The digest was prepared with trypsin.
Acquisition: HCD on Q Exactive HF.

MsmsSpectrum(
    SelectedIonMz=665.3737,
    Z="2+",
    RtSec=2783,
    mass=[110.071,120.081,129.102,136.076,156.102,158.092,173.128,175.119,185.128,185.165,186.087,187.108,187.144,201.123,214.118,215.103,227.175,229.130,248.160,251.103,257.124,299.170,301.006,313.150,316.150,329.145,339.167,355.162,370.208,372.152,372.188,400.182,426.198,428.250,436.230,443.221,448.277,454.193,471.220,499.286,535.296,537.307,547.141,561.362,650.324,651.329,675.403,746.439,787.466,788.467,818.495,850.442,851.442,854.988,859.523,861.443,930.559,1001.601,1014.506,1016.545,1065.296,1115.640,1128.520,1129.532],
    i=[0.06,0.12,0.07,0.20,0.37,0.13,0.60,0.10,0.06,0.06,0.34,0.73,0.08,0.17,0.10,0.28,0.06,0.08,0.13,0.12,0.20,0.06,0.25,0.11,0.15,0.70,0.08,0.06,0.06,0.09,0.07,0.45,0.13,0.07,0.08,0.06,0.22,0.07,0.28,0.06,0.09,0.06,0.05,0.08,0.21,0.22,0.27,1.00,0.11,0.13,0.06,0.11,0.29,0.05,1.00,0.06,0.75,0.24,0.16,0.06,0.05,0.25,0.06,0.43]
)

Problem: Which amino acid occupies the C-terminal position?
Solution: Residue: lysine (K).

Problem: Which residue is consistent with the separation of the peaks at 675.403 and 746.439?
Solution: The gap comes to 71.036. The residue that fits is alanine (A), residue mass 71.037.

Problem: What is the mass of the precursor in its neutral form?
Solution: Multiplying (m/z − 1.00728) by 2 gives a neutral mass of 1328.733 Da.

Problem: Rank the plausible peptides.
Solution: DVNAAIANIK[Lactyl]TK - 90%

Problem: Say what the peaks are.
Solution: 129.102 y1-H2O; 158.092 int(NA-CO); 185.128 int(AI); 186.087 int(NA); 187.108 a2; 214.118 int(VN); 215.103 b2; 248.160 y2; 257.124 int(NAA); 299.170 int(IAN); 329.145 b3; 370.208 int(NAAI); 372.188 a4; 400.182 b4; 428.250 int(NIK[Lactyl]); 443.221 a5; 448.277 y3; 454.193 b5-NH3; 471.220 b5; 499.286 int(ANIK[Lactyl]); 561.362 y4; 675.403 y5; 746.439 y6; 859.523 y7; 930.559 y8; 1001.601 y9; 1115.640 y10